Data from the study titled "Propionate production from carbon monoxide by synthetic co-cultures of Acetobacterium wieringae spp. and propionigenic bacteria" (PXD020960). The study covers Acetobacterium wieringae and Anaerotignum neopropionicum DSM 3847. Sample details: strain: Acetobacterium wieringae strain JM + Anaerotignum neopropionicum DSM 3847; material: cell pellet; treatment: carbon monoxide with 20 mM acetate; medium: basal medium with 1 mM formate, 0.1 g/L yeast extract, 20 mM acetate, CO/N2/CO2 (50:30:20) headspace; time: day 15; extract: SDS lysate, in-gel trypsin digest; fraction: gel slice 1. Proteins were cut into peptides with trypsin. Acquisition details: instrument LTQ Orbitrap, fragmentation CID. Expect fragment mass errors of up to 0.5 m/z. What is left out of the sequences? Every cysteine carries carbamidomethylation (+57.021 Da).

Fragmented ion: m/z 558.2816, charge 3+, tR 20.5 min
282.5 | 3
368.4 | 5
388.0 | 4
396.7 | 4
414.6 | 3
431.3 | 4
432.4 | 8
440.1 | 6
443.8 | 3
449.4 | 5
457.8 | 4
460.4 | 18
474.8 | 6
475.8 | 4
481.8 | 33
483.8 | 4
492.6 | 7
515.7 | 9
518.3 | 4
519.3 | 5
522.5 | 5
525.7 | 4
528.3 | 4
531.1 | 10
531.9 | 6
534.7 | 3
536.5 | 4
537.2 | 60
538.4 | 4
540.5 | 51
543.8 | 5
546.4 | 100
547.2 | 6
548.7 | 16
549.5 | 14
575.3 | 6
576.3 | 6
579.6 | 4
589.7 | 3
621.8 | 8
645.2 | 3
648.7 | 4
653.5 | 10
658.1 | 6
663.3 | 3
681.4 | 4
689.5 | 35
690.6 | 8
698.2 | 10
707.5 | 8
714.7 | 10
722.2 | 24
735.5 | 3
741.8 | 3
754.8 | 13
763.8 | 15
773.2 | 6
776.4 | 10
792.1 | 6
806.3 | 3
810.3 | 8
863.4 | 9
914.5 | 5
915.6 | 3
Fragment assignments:
432.4	y8^2
460.4	y4
515.7	y14^3
540.5	y10^2
575.3	y5
681.4	b6
689.5	y6
690.6	y6 13C
763.8	b14^2
776.4	y7
810.3	b7
863.4	y8
ID: EIHTLSESSNDTVIK
Confidence: strong
Other possibilities: none close
Molecular formula: C70H117N19O28
Error: -5.1 ppm
Bond coverage: 9 of 14
Protein match: Methyl-accepting chemotaxis protein 4 (mcp4_1, A0A136WIZ1)
Residues: 275-289
Stretches of unproven order: I2-L5, T12-I14